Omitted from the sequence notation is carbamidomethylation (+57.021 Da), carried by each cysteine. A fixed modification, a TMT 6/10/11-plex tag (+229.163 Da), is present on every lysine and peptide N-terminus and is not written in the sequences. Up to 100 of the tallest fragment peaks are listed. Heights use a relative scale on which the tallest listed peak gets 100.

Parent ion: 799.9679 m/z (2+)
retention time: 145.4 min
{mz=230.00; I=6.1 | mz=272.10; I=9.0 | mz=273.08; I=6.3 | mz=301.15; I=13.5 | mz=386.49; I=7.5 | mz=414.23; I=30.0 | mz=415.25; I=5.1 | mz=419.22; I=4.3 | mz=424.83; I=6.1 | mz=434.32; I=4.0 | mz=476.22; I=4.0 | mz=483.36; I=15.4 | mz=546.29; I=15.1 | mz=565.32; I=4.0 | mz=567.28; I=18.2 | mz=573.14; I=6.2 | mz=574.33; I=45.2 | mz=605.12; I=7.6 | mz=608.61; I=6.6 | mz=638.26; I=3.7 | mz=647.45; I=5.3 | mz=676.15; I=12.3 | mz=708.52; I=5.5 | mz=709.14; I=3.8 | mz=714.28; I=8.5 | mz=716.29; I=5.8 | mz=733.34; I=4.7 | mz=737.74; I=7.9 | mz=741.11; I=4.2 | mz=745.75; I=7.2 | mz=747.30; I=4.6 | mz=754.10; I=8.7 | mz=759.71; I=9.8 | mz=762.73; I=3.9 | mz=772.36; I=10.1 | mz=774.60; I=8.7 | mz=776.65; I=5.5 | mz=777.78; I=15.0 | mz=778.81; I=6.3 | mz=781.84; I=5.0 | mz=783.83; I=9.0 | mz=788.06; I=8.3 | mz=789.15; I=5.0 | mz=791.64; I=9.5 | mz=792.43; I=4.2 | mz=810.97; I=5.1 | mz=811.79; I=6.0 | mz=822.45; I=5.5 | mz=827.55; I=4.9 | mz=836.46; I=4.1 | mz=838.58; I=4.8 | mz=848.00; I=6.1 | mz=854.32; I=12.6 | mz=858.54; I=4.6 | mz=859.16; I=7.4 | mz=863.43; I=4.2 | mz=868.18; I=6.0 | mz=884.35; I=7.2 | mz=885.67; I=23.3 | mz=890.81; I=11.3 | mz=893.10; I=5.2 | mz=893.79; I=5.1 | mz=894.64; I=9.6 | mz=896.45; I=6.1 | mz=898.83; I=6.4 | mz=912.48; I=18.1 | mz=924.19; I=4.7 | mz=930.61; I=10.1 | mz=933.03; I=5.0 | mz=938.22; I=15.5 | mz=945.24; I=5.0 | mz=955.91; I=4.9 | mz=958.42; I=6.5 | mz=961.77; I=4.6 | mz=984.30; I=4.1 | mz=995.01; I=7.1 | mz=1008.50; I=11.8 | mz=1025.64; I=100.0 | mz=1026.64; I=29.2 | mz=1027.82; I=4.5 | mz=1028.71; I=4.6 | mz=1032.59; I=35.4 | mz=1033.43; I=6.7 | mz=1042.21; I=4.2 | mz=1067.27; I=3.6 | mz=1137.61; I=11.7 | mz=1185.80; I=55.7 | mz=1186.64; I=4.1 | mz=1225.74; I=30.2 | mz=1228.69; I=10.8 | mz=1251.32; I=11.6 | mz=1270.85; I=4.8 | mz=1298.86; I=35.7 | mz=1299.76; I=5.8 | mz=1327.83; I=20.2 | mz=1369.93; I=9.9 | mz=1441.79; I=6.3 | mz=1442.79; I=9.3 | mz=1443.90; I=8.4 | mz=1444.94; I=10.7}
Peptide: ALCPTIFPVVPR
P(correct): 0.99
PTMs: only the fixed ones
Molecular formula: C72[13C]4H124N17[15N]O17S
Precursor mass error: -0.3 ppm
Bonds covered: 8 of 11
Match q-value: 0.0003
Neutral mass: 1597.921 Da
Interpreted peaks: y2 at 272.10, b1 at 301.15, b2 at 414.23, b2 13C at 415.25, a3 at 546.29, y5 at 567.28, b3 at 574.33, y6 at 714.28, b5 at 772.36, y7 at 827.55, b6 at 885.67, y9 at 1025.64, y9 13C at 1026.64, b7 at 1032.59, b7 13C at 1033.43, y10 at 1185.80, y10 13C at 1186.64, b9 at 1228.69, y11 at 1298.86, b10 at 1327.83

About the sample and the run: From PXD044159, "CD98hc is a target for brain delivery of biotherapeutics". The origin of the sample is Homo sapiens. Digestion of the proteins employed trypsin. Acquisition details: instrument Orbitrap Fusion, fragmentation CID. The fragment scans are low resolution (about ±0.5 m/z).